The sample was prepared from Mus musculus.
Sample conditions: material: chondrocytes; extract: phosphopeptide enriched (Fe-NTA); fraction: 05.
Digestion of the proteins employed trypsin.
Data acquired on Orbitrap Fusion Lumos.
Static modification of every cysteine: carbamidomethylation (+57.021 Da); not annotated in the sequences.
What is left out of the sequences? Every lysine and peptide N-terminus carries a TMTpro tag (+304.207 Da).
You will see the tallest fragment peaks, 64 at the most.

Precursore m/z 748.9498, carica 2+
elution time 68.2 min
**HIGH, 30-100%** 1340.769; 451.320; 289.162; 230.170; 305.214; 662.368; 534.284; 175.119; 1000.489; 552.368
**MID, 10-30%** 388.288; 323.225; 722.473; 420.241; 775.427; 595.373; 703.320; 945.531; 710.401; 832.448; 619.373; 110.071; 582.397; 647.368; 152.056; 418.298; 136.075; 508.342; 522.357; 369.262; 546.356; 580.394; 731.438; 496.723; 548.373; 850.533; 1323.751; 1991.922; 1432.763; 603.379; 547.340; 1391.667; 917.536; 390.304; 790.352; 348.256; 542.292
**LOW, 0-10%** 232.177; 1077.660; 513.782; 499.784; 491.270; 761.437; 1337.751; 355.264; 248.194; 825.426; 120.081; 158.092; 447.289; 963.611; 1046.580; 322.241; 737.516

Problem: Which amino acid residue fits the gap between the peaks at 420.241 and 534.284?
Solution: The residue matching the gap of 114.043 is asparagine (N), residue mass 114.043.

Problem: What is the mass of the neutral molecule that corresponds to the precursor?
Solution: Computed: 1495.885 Da. Method: (m/z − 1.00728) × 2.

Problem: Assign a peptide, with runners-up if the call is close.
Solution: DNIQGITK - 90% or DEIVREK - 5%

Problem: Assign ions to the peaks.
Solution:
m/z 451.320: y1
m/z 552.368: y2
m/z 722.473: y4
m/z 850.533: y5
m/z 963.611: y6
m/z 1077.660: y7
m/z 420.241: b1
m/z 534.284: b2
m/z 647.368: b3
m/z 775.427: b4
m/z 832.448: b5
m/z 945.531: b6
m/z 1046.580: b7
m/z 619.373: a3
m/z 917.536: a6
m/z 305.214: whole tag

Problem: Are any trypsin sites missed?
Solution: Missed cleavages: none.

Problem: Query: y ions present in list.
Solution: y1, y2, y4, y5, y6 and y7.

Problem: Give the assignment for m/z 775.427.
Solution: The peak at m/z 775.427 belongs to b4, i.e. the first 4 residues (DNIQ), charge 1+.

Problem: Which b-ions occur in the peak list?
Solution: b1, b2, b3, b4, b5, b6 and b7.